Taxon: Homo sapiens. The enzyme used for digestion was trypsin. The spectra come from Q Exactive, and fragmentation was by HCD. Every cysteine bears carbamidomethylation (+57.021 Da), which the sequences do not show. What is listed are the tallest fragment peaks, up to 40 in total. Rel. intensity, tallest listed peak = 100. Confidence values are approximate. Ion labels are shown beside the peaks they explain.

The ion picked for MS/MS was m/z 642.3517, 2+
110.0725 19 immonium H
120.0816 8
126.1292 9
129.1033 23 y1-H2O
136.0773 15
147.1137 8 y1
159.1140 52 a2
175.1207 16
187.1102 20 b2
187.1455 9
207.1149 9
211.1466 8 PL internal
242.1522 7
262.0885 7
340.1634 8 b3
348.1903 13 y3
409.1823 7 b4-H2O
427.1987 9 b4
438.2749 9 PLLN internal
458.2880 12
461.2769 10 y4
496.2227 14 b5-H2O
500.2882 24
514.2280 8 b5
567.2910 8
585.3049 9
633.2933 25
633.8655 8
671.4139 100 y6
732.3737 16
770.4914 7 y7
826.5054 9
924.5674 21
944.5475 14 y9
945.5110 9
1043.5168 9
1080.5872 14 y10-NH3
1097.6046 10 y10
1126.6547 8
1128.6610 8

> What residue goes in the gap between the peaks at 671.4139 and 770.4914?
Gap: 99.0775 | Match: valine (V) | Residue mass: 99.0684

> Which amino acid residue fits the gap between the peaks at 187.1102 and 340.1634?
Gap of 153.0532 observed, consistent with residue mass 153.0538 for histidine (H) with oxidation.

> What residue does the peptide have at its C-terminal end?
The residue is lysine (K).

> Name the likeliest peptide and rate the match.
#1 SVH[+15.9949]SSVPLLNSK: 90%

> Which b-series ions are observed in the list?
b2, b3, b4 and b5.

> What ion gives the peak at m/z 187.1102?
Peak at m/z 187.1102, assigned b2: the first 2 residues (SV), charge 1+.

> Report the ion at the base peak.
It is y6 at m/z 671.4139: the last 6 residues (PLLNSK), charge 1+.